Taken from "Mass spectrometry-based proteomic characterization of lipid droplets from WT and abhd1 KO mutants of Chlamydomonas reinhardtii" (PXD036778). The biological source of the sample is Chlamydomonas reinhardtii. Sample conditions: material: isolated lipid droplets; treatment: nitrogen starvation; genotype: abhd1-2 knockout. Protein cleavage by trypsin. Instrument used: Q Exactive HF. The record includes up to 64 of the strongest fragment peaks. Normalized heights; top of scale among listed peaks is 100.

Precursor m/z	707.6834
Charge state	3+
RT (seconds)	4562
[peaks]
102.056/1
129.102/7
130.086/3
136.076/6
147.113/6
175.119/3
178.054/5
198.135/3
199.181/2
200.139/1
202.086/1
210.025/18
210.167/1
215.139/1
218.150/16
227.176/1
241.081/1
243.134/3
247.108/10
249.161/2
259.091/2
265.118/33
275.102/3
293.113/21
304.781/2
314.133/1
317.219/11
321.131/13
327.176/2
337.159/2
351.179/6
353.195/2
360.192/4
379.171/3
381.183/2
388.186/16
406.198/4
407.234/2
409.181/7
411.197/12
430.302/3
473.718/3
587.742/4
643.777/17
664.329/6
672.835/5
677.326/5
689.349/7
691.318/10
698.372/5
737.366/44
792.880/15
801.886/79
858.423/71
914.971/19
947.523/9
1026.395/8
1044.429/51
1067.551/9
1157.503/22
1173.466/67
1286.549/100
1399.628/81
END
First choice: EYLLEEEQRGGEEEIVAK
Probability correct: 99%
Molecular formula: C91H145N23O35
Monoisotopic mass: 2120.0273 Da
Precursor mass error: +0.5 ppm
Intensity explained: 43%
Bond coverage: 9 of 17
Neutral mass: 2120.028 Da
Stretches of unproven order: E1-Y2, E7-E14
Fragment matches:
- y14^2+, 801.886
- y15^2+, 858.423
- y13^2+, 737.366
- a2, 265.118
- b2, 293.113
- y16^2+, 914.971
- y2, 218.150
- b3-H2O, 388.186
- y14-H2O^2+, 792.880
- y3, 317.219
- y1-H2O, 129.102
- y1, 147.113
- Y immonium, 136.076
- y12-NH3^2+, 664.329
- y12^2+, 672.835
- b3, 406.198
- y4, 430.302
- int(LE), 243.134
- b2-H2O, 275.102
- y1-NH3, 130.086
- int(LL-CO), 199.181
- int(EE), 259.091
- int(LL), 227.176
- int(LE-CO), 215.139
- int(EE-H2O), 241.081
- a1, 102.056
- y2-H2O, 200.139